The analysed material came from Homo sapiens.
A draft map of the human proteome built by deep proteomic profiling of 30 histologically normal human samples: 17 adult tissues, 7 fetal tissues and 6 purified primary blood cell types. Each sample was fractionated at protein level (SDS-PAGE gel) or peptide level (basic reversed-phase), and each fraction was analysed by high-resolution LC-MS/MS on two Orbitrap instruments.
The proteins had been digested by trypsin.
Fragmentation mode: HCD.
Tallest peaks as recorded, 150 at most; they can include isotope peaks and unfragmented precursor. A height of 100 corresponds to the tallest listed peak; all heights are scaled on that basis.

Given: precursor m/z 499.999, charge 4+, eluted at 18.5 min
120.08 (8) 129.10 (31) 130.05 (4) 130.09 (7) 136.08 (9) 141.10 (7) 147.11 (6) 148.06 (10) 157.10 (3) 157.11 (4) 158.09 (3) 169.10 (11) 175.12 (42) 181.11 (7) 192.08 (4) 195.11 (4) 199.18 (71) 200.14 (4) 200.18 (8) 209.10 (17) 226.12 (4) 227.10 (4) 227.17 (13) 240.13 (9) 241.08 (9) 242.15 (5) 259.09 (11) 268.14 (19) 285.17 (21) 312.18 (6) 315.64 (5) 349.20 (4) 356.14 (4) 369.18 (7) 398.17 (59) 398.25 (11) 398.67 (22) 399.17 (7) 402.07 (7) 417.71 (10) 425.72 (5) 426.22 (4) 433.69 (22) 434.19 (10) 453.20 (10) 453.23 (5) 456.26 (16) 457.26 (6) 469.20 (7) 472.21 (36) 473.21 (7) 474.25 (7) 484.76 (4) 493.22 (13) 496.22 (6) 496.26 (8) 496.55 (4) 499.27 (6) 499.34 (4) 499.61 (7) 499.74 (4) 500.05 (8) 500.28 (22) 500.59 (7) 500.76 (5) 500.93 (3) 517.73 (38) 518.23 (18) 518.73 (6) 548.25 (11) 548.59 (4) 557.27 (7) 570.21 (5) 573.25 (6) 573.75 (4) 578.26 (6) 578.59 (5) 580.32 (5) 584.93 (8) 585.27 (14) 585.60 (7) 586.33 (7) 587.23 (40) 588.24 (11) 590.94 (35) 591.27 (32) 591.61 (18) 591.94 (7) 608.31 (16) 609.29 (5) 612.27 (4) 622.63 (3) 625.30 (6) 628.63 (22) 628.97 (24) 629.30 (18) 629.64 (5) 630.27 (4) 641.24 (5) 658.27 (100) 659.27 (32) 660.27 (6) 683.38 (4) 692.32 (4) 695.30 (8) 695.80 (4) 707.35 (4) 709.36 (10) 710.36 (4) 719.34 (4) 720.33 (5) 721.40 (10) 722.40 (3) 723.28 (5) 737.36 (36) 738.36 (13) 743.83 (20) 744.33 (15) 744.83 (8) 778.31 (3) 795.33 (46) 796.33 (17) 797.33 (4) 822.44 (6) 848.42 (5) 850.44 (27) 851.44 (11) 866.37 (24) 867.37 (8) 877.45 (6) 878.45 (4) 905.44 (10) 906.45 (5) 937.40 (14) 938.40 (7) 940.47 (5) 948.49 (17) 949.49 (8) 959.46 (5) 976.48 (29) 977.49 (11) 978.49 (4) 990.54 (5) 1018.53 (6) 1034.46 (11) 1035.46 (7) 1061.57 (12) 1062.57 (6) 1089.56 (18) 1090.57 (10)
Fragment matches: y1 at 175.12, y2 at 312.18, y3 at 472.21, y4 at 587.23, y5 at 658.27, y6 at 795.33, y6++ at 398.17, y7 at 866.37, y7++ at 433.69, y8 at 937.40, y8++ at 469.20, y9 at 1034.46, y9++ at 517.73, y12++ at 695.30, y13++ at 743.83, y13+++ at 496.22, y14+++ at 548.25, y15+++ at 590.94, y16+++ at 628.63, b2 at 227.17, y1-H2O at 157.11, y1-NH3 at 158.09, y4-NH3 at 570.21, y5-NH3 at 641.24, y6-NH3 at 778.31, y10-H2O++ at 573.25, a2 at 199.18, int(PA-CO) at 141.10, int(PA) at 169.10, int(AH-CO) at 181.11, int(PP) at 195.11, int(AH) at 209.10, int(PE) at 227.10, int(PAA) at 240.13, int(EE-H2O) at 241.08, int(LQ) at 242.15, int(EE) at 259.09, int(QR) at 285.17, int(PEE) at 356.14, int(LQR) at 398.25, int(PPEE) at 453.20, a2 isotope at 200.18, y6++ isotope at 398.67, y6++ 2nd isotope at 399.17, y7++ isotope at 434.19, y3 isotope at 473.21, y13+++ isotope at 496.55, y9++ isotope at 518.23, y9++ 2nd isotope at 518.73, y14+++ isotope at 548.59, y10-H2O++ isotope at 573.75, y4 isotope at 588.24, y15+++ isotope at 591.27, y15+++ 2nd isotope at 591.61, y15+++ 3rd isotope at 591.94, y16+++ isotope at 628.97, y16+++ 2nd isotope at 629.30, y16+++ 3rd isotope at 629.64, y5 isotope at 659.27, y5 2nd isotope at 660.27, y12++ isotope at 695.80, y13++ isotope at 744.33, y13++ 2nd isotope at 744.83, y6 isotope at 796.33, y7 isotope at 867.37, y8 isotope at 938.40, y9 isotope at 1035.46
Rank 1: LLQRPPEEPAAHAN[+0.9840]C[+57.0215]HR
Match confidence: 0.99
Other contenders: none close
Theoretical neutral mass: 1995.9697 Da
Cleavages seen: 14 of 16
Protein: Inhibin alpha chain (INHA, P05111)
Position in protein: 248-264
Species: Homo sapiens
Order not fixed by the main ion series: P6-E8